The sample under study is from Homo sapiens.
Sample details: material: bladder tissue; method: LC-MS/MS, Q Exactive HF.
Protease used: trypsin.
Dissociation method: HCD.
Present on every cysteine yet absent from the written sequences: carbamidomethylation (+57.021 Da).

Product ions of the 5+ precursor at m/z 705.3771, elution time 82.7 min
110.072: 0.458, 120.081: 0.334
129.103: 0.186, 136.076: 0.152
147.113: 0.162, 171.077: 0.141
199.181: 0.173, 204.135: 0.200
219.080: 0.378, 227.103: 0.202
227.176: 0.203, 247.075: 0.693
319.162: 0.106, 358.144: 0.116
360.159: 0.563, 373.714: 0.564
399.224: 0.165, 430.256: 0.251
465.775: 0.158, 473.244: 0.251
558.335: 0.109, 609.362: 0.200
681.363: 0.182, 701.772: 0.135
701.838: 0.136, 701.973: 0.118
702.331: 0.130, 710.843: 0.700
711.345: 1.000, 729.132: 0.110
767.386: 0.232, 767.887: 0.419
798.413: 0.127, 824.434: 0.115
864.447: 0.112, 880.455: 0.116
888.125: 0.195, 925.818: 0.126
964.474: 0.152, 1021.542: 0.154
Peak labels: y1 (147.113); y2 (204.135); y1-H2O (129.103); p-H2O(5+) (701.772); p-NH3(5+) (701.973); immonium H (110.072); immonium Y (136.076)
Call: LVITPLTDRCYITLTQSLHLIMGGAPAGPAGTGK
Posterior probability: 40%
Other contenders: [+42.0106]-SGLTPLHLAAQEDRVNVAEVLVNQGAHVDAQTK, 10%
Another sequence also explains some of the peaks.